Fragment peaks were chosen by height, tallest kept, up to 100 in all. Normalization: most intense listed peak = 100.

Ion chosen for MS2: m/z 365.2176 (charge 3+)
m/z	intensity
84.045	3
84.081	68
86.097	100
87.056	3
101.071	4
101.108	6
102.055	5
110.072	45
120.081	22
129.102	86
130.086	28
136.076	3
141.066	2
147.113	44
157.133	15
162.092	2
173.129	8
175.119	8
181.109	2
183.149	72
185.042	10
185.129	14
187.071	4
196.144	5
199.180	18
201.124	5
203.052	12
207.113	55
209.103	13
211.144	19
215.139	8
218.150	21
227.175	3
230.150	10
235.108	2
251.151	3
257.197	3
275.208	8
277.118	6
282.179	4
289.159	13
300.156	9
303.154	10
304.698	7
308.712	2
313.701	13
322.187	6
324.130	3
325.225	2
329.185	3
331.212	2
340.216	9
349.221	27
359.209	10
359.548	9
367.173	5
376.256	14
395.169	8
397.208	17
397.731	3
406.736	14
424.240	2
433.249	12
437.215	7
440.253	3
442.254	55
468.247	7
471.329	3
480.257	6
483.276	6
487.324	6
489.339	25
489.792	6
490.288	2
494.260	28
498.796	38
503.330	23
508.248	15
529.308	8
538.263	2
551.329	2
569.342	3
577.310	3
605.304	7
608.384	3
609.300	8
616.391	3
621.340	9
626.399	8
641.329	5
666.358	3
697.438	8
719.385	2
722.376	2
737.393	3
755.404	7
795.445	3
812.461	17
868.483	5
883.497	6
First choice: PLADAHLTKK (near certain)
Monoisotopic mass: 1092.6291 Da
Share of listed intensity explained: 70%
Bonds covered: 9 of 9
Source protein: NHP2-like protein 1 (SNU13, P55769)
Residues: 12-21
Species: Homo sapiens
Fragment ions: [(84.081, "imm K-NH3"), (86.097, "imm L/I"), (101.108, "imm K"), (110.072, "imm H"), (129.102, "y(1)-H2O"), (130.086, "y(1)-NH3"), (147.113, "y(1)"), (157.133, "internal LA-CO"), (181.109, "internal AH-CO"), (183.149, "a(2)"), (185.129, "internal LA"), (187.071, "internal AD"), (209.103, "internal AH"), (211.144, "b(2)"), (215.139, "internal LT"), (230.150, "internal TK"), (251.151, "internal HL"), (257.197, "y(2)-H2O"), (275.208, "y(2)"), (282.179, "b(3)"), (300.156, "internal LAD"), (303.154, "b(6)++"), (304.698, "y(5)-H2O++"), (313.701, "y(5)++"), (322.187, "internal AHL"), (324.130, "internal DAH"), (340.216, "y(6)-H2O++"), (349.221, "y(6)++"), (376.256, "y(3)"), (395.169, "internal ADAH"), (397.208, "b(4)"), (397.731, "y(7)-H2O++"), (406.736, "y(7)++"), (433.249, "y(8)-H2O++"), (437.215, "internal DAHL"), (440.253, "a(5)"), (442.254, "y(8)++"), (468.247, "b(5)"), (471.329, "y(4)-H2O"), (489.339, "y(4)"), (489.792, "y(9)-H2O++"), (498.796, "y(9)++"), (577.310, "a(6)"), (605.304, "b(6)"), (608.384, "y(5)-H2O"), (626.399, "y(5)"), (697.438, "y(6)"), (812.461, "y(7)"), (883.497, "y(8)")]

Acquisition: Taxon: Homo sapiens. Sample details: strain: HEK293T; material: cells. Which fragmentation method? HCD.